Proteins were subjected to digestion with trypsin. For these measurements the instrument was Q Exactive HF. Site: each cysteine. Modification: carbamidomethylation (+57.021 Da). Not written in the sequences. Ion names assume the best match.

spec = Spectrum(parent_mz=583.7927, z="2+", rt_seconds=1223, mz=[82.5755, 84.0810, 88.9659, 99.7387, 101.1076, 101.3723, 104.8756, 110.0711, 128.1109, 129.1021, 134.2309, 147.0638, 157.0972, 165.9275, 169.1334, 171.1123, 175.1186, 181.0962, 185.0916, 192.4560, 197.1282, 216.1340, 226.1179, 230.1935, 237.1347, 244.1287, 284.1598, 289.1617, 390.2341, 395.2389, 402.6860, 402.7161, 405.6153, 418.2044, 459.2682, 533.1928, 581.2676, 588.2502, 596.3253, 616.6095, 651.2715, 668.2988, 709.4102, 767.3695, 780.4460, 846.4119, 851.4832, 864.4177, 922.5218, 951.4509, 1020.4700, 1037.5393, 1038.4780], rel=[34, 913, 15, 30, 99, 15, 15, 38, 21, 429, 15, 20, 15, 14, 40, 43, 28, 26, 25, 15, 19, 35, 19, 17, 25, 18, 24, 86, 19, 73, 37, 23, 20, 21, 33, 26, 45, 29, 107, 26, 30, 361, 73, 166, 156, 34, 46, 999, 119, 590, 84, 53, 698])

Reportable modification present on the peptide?
No, none to report.

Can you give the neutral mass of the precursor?
The m/z less the proton mass (1.00728), all multiplied by 2, is 1165.571 Da.

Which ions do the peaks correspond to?
- y8, 864.42
- K-NH3 immonium, 84.08
- y10, 1038.48
- y9, 951.45
- y6, 668.30
- y7, 767.37
- a1, 101.11
- y3, 289.16
- y10-H2O, 1020.47
- y5, 581.27
- PV-CO internal, 169.13
- b2, 216.13
- y8-H2O, 846.41
- y6-NH3, 651.27
- y1, 175.12
- SP internal, 185.09
- SPV internal, 284.16
- y4, 418.20
- PV internal, 197.13
- SP-CO internal, 157.10

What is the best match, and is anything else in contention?
KSSPVSYEGGR
Confidence: 99%
Probably mixed in: KDAAAIHNAVR (2+, m/z 583.32): b2 244.13, y4 459.27, y5 596.33, y6 709.41, y7 780.45, y8 851.48, y9 922.52